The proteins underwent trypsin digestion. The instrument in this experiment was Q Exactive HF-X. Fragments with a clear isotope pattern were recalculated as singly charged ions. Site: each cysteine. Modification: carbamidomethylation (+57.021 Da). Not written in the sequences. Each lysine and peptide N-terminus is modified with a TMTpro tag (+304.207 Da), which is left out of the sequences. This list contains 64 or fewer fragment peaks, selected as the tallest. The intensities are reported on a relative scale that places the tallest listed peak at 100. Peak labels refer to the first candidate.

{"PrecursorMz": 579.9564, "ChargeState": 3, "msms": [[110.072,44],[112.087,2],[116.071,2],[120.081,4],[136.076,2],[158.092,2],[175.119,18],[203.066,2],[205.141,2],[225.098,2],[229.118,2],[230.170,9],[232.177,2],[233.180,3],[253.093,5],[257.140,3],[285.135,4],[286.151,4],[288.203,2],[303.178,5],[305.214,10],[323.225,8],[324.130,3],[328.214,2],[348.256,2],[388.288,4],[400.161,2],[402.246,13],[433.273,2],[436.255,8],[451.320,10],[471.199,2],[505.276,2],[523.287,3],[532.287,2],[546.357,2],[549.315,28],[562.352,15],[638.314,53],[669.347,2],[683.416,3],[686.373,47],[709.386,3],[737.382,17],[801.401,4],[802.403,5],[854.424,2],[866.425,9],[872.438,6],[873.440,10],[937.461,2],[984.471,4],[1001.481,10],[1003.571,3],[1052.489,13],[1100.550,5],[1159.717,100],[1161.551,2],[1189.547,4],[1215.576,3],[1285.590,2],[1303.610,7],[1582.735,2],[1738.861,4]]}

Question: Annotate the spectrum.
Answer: 175.119 y1+, 303.178 y2+, 402.246 y3+, 549.315 y4+, 686.373 y5+, 801.401 y6+, 872.438 y7+, 1001.481 y8+, 1100.550 y9+, 1215.576 y10+, 436.255 b1+, 523.287 b2+, 638.314 b3+, 737.382 b4+, 866.425 b5+, 937.461 b6+, 1052.489 b7+, 1189.547 b8+, 158.092 y1-NH3+, 286.151 y2-NH3+, 532.287 y4-NH3+, 669.347 y5-NH3+, 854.424 y7-H2O+, 1285.590 y11-NH3+, 505.276 b2-H2O+, 709.386 a4+, 1161.551 a8+, 203.066 int. SD, 225.098 int. DH-CO, 229.118 int. VE, 253.093 int. DH, 257.140 int. HF-CO, 285.135 int. HF, 324.130 int. ADH, 400.161 int. DHF, 471.199 int. ADHF, 110.072 immonium H, 112.087 immonium R-NH3, 120.081 immonium F, 305.214 cleaved tag

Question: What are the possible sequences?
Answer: MSDVEADHFVQR
Confidence: confident, 99%

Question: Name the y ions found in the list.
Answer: y1, y2, y3, y4, y5, y6, y7, y8, y9 and y10.

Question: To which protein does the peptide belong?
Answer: Enoyl-CoA hydratase domain-containing protein 2, mitochondrial isoform X1 (ECHDC2, A0A9F2QYP5), residues 111 to 122.

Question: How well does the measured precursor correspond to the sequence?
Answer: The error is -0.2 ppm relative to the theoretical m/z of 579.9565.